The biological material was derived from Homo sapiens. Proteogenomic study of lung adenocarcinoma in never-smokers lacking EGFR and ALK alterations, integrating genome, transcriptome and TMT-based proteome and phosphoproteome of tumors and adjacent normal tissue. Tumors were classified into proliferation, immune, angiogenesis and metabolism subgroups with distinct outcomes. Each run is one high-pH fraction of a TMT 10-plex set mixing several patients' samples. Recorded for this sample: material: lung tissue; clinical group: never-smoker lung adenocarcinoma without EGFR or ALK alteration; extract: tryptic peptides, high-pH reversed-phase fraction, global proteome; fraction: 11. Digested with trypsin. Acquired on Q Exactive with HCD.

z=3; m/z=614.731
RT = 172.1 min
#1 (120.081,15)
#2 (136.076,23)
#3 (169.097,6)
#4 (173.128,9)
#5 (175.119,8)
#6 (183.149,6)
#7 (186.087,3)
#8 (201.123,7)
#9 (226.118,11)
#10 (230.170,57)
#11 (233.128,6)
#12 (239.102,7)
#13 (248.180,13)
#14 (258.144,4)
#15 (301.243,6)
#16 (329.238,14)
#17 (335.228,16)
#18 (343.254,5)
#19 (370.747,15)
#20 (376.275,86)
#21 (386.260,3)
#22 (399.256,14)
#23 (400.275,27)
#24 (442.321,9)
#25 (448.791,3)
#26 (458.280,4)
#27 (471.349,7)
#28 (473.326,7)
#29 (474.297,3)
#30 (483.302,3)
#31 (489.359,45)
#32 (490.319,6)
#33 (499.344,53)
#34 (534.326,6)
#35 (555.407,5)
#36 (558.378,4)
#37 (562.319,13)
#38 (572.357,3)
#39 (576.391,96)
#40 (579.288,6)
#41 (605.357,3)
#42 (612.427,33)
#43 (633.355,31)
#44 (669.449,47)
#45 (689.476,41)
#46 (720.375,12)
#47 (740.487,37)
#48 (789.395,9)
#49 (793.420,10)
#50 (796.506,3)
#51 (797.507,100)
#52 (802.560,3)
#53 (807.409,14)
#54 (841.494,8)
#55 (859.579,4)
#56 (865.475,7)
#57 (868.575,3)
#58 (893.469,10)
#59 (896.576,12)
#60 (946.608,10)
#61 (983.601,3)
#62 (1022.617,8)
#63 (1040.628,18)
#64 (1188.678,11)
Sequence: (tmt)-VAVIGAGVSGLISLK(tmt)
Chance of being right: 99%
Molecular formula: C79[13C]8H154N18[15N]2O22
Theoretical neutral mass: 1841.1756 Da
From protein: Flavin-containing monooxygenase 2 (FMO2, Q99518)
Residues the ladder does not order: none
Peak identities: b7 (797.507), y3 (576.391), y1 (376.275), intact tag (230.170), b3 (499.344), b5 (669.449), y2 (489.359), y4 (689.476), b6 (740.487), b4 (612.427), b2 (400.275), b10 (1040.628), b1 (329.238), b8 (896.576), y7 (946.608), internal IS-CO (173.128), b10-H2O (1022.617), a3 (471.349), internal IS (201.123), a1 (301.243), y3-H2O (558.378), internal SGL (258.144), y6 (859.579), b9 (983.601), y5 (802.560), internal GAG (186.087), a8 (868.575)